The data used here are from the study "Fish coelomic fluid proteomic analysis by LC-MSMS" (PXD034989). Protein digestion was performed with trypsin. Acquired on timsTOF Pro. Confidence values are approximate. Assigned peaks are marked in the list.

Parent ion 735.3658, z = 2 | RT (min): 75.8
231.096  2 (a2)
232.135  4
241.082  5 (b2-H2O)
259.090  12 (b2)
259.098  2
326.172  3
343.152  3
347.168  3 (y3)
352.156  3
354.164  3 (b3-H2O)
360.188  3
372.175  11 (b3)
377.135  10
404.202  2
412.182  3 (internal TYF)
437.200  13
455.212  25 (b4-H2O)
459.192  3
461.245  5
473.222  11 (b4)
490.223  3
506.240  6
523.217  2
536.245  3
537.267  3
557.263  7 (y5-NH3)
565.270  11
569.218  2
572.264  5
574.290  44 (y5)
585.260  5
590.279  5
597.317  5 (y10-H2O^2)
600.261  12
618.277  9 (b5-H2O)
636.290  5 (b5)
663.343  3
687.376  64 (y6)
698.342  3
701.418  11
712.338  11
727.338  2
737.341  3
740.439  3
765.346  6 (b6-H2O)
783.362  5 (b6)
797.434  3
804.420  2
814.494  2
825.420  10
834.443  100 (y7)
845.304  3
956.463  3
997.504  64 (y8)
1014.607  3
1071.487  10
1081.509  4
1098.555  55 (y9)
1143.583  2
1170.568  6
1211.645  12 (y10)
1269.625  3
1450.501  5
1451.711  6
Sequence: EELTYFINLDGR
ID confidence: near certain
Modifications: none; Mass error: -1.9 ppm; Bond coverage: 7 of 11; Measured neutral mass: 1468.717 Da; Order not shown by the fragments: N8-L9, D10-R12